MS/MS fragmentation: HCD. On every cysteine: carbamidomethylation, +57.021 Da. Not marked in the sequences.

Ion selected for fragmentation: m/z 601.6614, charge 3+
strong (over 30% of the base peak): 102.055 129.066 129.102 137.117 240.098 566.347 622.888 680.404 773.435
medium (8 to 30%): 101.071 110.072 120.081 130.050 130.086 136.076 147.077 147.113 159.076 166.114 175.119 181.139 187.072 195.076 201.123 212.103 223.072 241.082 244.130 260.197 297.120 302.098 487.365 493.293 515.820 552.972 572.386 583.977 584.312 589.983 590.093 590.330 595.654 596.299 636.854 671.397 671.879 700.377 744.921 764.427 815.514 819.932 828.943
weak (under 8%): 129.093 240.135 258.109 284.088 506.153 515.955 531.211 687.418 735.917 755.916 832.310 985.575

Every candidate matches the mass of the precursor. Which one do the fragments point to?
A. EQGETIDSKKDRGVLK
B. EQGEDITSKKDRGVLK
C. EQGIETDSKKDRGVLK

Answer: B
b and y ions matched: 11 for A, 13 for B and 10 for C.

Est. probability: 0.99
Peak identities:
  147.11 y1
  260.20 y2
  572.39 y5
  687.42 y6
  815.51 y7
  515.82 y9++
  566.35 y10++
  622.89 y11++
  680.40 y12++
  744.92 y13++
  773.44 y14++
  515.96 y14+++
  258.11 b2
  828.94 b15++
  129.10 y1-H2O
  130.09 y1-NH3
  671.40 y12-H2O++
  671.88 y12-NH3++
  735.92 y13-H2O++
  764.43 y14-H2O++
  240.10 b2-H2O
  241.08 b2-NH3
  297.12 b3-H2O
  819.93 b15-H2O++
  102.06 a1
  595.65 precursor-H2O+++
  159.08 int(GE-CO)
  187.07 int(GE)
  244.13 int(KD)
  284.09 int(GED-H2O)
  302.10 int(GED)
  101.07 immonium Q